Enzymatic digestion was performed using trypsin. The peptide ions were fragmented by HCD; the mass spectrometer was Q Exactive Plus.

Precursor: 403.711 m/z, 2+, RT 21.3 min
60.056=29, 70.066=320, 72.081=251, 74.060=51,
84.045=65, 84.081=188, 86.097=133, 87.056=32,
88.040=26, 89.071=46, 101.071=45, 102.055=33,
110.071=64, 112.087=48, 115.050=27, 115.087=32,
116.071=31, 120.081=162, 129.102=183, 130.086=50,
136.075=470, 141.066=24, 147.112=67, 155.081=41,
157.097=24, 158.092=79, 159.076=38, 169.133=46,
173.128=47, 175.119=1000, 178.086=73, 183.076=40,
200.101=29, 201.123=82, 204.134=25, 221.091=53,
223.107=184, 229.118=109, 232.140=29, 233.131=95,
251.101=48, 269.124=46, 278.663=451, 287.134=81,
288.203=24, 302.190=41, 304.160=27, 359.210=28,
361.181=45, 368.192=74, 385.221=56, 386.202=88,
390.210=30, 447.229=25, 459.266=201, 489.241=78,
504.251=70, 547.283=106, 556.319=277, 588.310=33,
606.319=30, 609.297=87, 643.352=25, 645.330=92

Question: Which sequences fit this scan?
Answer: YSPGVQR, probability 95%

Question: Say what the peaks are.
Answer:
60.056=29 unassigned, 70.066=320 P immonium, 72.081=251 V immonium, 74.060=51 unassigned,
84.045=65 Q-NH3 immonium, 84.081=188 unassigned, 86.097=133 unassigned, 87.056=32 unassigned,
88.040=26 unassigned, 89.071=46 unassigned, 101.071=45 Q immonium, 102.055=33 unassigned,
110.071=64 unassigned, 112.087=48 R-NH3 immonium, 115.050=27 unassigned, 115.087=32 unassigned,
116.071=31 unassigned, 120.081=162 unassigned, 129.102=183 GV-CO internal, 130.086=50 unassigned,
136.075=470 Y immonium, 141.066=24 unassigned, 147.112=67 unassigned, 155.081=41 PG internal,
157.097=24 GV internal, 158.092=79 y1-NH3, 159.076=38 unassigned, 169.133=46 unassigned,
173.128=47 unassigned, 175.119=1000 y1, 178.086=73 unassigned, 183.076=40 unassigned,
200.101=29 unassigned, 201.123=82 unassigned, 204.134=25 unassigned, 221.091=53 unassigned,
223.107=184 a2, 229.118=109 unassigned, 232.140=29 unassigned, 233.131=95 unassigned,
251.101=48 b2, 269.124=46 unassigned, 278.663=451 y5^2, 287.134=81 unassigned,
288.203=24 unassigned, 302.190=41 unassigned, 304.160=27 unassigned, 359.210=28 unassigned,
361.181=45 unassigned, 368.192=74 unassigned, 385.221=56 y3-NH3, 386.202=88 unassigned,
390.210=30 unassigned, 447.229=25 unassigned, 459.266=201 y4, 489.241=78 unassigned,
504.251=70 unassigned, 547.283=106 unassigned, 556.319=277 y5, 588.310=33 unassigned,
606.319=30 unassigned, 609.297=87 unassigned, 643.352=25 y6, 645.330=92 unassigned

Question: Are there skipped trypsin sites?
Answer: There are none.